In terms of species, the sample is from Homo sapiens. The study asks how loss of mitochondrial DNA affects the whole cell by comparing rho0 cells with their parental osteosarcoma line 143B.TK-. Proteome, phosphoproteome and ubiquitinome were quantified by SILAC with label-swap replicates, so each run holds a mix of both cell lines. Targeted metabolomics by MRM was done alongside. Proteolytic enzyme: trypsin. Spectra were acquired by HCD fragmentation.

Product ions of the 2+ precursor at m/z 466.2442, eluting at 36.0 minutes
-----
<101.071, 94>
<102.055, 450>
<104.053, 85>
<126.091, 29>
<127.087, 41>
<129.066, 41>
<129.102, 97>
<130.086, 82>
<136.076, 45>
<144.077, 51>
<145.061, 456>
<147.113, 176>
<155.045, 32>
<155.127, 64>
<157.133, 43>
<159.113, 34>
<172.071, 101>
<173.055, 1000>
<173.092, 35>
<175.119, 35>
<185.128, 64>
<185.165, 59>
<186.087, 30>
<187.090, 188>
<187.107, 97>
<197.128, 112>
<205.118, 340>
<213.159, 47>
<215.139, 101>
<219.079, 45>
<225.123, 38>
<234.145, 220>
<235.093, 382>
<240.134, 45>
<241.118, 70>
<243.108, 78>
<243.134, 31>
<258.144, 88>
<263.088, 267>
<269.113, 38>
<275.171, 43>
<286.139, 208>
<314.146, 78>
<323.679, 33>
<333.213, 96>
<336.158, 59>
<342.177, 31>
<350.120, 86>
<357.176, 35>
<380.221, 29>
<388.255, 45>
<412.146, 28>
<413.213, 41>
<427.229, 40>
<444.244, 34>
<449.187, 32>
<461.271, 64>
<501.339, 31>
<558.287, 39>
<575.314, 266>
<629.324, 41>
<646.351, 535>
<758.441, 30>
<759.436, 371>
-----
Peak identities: 101.071 Q immonium; 102.055 E immonium; 129.102 y(1)-H2O; 130.086 y(1)-NH3; 145.061 a(1); 147.113 y(1); 157.133 int. LA-CO; 159.113 int. VS-CO; 173.055 b(1); 185.128 int. LA; 186.087 int. AN; 187.107 int. VS; 234.145 y(2); 243.108 int. NQ; 258.144 a(2); 286.139 b(2); 314.146 int. ANQ; 323.679 y(6)^2+; 333.213 y(3); 342.177 int. NQV; 357.176 b(3); 380.221 y(7)^2+; 413.213 int. ANQV; 427.229 int. LANQ; 444.244 y(4)-NH3; 461.271 y(4); 558.287 y(5)-NH3; 575.314 y(5); 629.324 y(6)-NH3; 646.351 y(6); 759.436 y(7)
ID: (+43.01)-ELANQVSK, probability 99%
Modified residues: carbamylation on the N-terminus
Calculated mass: 930.4771 Da
Protein match: Nucleolar RNA helicase 2 (DDX21, Q9NR30)
Protein positions: 271-278
Order taken from the database: none